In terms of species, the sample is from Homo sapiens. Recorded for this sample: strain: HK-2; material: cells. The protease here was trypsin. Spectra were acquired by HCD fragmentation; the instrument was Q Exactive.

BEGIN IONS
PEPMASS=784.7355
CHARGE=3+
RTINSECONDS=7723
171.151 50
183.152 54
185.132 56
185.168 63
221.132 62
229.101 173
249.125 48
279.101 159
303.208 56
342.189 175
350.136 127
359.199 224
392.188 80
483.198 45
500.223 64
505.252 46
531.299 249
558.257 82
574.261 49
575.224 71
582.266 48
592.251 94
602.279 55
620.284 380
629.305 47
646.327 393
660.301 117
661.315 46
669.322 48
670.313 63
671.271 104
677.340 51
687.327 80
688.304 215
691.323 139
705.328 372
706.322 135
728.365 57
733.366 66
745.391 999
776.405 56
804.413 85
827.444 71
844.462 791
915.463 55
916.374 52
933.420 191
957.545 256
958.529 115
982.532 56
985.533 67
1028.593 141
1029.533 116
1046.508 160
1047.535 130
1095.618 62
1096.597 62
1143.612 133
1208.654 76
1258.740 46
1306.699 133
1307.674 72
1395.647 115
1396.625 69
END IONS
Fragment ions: 531.30 (y4), 646.33 (y5), 745.39 (y6), 279.10 (b2), 392.19 (b3), 1047.54 (b8), 687.33 (b10++), 804.41 (b12++), 629.31 (y5-NH3), 728.37 (y6-NH3), 1029.53 (b8-H2O)
Suggested sequence: DYIKRQ(deam)IEYYFSVDNLER [unlikely, 30%]; or DYIKRQIEYYFSVDNLER isolated at M+1 [unlikely, 25%]
Precursor neutral mass: 2351.185 Da